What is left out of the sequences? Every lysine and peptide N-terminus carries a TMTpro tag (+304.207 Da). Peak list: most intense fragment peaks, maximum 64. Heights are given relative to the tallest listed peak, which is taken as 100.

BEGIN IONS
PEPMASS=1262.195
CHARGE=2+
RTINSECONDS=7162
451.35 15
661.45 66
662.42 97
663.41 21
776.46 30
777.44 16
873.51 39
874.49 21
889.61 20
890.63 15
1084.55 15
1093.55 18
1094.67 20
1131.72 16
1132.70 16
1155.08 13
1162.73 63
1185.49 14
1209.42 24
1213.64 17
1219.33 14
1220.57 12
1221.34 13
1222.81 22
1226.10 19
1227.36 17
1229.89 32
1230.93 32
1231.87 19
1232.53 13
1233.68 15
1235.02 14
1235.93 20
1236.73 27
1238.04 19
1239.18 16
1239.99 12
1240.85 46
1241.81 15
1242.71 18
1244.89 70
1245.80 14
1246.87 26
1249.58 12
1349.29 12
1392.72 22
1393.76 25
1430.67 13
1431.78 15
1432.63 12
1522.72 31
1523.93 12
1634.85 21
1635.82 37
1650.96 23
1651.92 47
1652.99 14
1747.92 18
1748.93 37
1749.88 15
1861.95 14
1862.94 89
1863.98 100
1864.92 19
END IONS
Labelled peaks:
y1: 451.35
y3: 662.42
y4: 776.46
y5: 889.61
y7: 1131.72
y8: 1244.89
y11: 1650.96
y13: 1862.94
b3: 661.45
b5: 873.51
b7: 1093.55
b9: 1392.72
b11: 1634.85
b12: 1747.92
b13: 1861.95
y12-NH3: 1748.93
y3 13C: 663.41
y4 13C: 777.44
b5 13C: 874.49
y8 13C: 1245.80
y12-NH3 13C: 1749.88
y13 13C: 1863.98
Possible identities:
1. IQDPDGYWIEILNPNK [near certain, 99%]
Chemical formula: C104[13C]14H181N23[15N]4O33 | Cleavages seen: 9 of 15 | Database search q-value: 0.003 | Taxon: Homo sapiens | Specificity: one end was not made by the enzyme | Order not shown by the fragments: I1-D3, P4-D5, G6-Y7, E10-I11, P14-N15

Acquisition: This one is from Homo sapiens. Conditions of this sample: strain: HEK293T; material: cultured cells; extract: AHA-labelled newly synthesized proteins, streptavidin enrichment. Digestion of the proteins employed trypsin. Spectra from Orbitrap Fusion Lumos, fragmentation method CID. Fragment masses are of low resolution, good to about 0.5 m/z.